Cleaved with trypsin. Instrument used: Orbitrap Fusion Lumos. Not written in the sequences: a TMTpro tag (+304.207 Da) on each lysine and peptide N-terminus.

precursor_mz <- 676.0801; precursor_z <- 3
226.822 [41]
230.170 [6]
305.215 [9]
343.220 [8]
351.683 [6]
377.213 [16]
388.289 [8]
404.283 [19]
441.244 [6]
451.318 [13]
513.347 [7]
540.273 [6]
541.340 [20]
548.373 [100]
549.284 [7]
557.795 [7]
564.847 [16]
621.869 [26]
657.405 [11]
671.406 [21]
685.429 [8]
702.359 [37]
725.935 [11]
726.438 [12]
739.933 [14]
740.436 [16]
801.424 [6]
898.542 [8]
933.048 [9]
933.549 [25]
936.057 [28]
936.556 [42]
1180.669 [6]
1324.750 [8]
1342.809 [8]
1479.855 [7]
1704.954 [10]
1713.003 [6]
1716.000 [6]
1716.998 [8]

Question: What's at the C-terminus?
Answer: K, that is, lysine.

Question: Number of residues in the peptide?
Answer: Its length is 9 residues.

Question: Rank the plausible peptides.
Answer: YKLDNVHPK
Reliability: confident, 99%
Close rivals: none found

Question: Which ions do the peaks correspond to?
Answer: tag ion = 305.215 | y3 2+ = 343.220 | y1 = 451.318 | y2 = 548.373 | b4 2+ = 564.847 | b5 2+ = 621.869 | b6 2+ = 671.406 | y3 = 685.429 | b7 2+ = 739.933 | b7 2+ 13C = 740.436 | y5 = 898.542

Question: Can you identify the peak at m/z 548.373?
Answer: Peak m/z 548.373 -> y2: the last 2 residues (PK), charge 1+.

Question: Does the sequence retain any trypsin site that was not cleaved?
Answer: 1 altogether: after K2.